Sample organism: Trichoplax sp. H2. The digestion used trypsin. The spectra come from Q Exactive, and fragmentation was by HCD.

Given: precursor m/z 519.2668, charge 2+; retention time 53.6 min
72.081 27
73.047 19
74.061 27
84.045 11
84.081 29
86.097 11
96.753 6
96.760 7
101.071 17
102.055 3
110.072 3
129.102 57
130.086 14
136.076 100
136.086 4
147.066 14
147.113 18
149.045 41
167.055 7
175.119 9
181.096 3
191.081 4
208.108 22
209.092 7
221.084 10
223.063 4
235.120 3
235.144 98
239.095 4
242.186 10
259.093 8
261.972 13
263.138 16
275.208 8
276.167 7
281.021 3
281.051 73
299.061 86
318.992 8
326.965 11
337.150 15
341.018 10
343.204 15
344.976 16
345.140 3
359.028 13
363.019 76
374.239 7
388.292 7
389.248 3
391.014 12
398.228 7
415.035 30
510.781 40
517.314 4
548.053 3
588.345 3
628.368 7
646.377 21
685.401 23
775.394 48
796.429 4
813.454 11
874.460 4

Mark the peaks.
Imm-V 72.081; Imm-T 74.061; Imm-E-H2O 84.045; Imm-K-NH3 84.081; Imm-L/I 86.097; Imm-E 102.055; y1-H2O 129.102; y1-NH3 130.086; Imm-Y 136.076; y1 147.113; a2 235.144; y2-H2O 242.186; b2 263.138; int. NTE 345.140; y3 374.239; y7 775.394; y8 874.460

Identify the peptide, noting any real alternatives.
YVGNTENLK (99%)
Further peaks fit a co-eluting peptide: QPQPAQITR, 2+, precursor 519.79. Ions: y1 175.119; y2 276.167; y3 389.248; y5 588.345; y6 685.401; y7 813.454